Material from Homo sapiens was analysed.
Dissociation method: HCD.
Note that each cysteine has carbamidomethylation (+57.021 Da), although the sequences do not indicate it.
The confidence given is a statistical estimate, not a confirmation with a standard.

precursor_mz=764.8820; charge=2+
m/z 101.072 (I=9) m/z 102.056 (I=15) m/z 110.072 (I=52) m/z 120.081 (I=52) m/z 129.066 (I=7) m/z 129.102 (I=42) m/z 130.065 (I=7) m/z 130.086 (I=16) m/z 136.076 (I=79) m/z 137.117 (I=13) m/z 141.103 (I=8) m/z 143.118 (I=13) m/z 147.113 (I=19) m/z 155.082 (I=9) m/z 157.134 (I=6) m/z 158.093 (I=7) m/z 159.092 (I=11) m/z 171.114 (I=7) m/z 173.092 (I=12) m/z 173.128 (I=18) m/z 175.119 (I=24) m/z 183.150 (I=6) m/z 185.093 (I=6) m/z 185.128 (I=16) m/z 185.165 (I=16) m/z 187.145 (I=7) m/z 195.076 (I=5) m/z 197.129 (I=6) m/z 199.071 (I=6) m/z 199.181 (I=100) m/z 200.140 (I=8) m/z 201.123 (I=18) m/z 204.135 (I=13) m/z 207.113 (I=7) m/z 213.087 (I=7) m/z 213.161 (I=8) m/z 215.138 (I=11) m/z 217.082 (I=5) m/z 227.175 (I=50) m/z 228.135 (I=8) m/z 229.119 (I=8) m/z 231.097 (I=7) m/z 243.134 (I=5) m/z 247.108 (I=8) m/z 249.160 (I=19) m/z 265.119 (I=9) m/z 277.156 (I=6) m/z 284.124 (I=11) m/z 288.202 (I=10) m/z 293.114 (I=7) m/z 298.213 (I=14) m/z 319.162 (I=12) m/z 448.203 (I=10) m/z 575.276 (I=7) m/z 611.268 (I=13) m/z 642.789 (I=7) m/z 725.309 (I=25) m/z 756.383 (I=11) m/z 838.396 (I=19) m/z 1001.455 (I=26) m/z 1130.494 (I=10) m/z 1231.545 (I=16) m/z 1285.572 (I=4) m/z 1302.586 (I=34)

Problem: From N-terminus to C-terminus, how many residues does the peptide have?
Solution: Number of residues: 13.

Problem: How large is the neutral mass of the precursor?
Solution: It comes to 1527.749 Da, via (m/z − 1.00728) × 2.

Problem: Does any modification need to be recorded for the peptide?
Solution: The answer is no.

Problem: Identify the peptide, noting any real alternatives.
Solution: LIATEYLNYEDGK
Assignment confidence: near certain
Close rivals: none

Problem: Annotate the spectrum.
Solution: 147.113 -> y1 +K | 204.135 -> y2 +G | 319.162 -> y3 +D | 448.203 -> y4 +E | 611.268 -> y5 +Y | 725.309 -> y6 +N | 838.396 -> y7 +L | 1001.455 -> y8 +Y | 1130.494 -> y9 +E | 1231.545 -> y10 +T | 1302.586 -> y11 +A | 227.175 -> b2 +LI | 298.213 -> b3 +A | 129.102 -> y1-H2O | 130.086 -> y1-NH3 | 642.789 -> y11-H2O++ | 199.181 -> a2 | 155.082 -> int(AT-H2O) | 157.134 -> int(IA-CO) | 173.092 -> int(AT) | 185.128 -> int(IA) | 200.140 -> int(LN-CO) | 213.087 -> int(TE-H2O) | 228.135 -> int(LN) | 231.097 -> int(TE) | 249.160 -> int(YL-CO) | 265.119 -> int(EY-CO) | 277.156 -> int(YL) | 293.114 -> int(EY) | 102.056 -> immonium E | 136.076 -> immonium Y

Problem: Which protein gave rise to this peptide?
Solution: Methionine--tRNA ligase, cytoplasmic (MARS1, P56192), residues 581 to 593.

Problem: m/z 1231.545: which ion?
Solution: The m/z 1231.545 peak is y10, meaning the last 10 residues (TEYLNYEDGK), charge 1+.

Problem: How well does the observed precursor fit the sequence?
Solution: The expected m/z is 764.8801, making the error +2.5 ppm.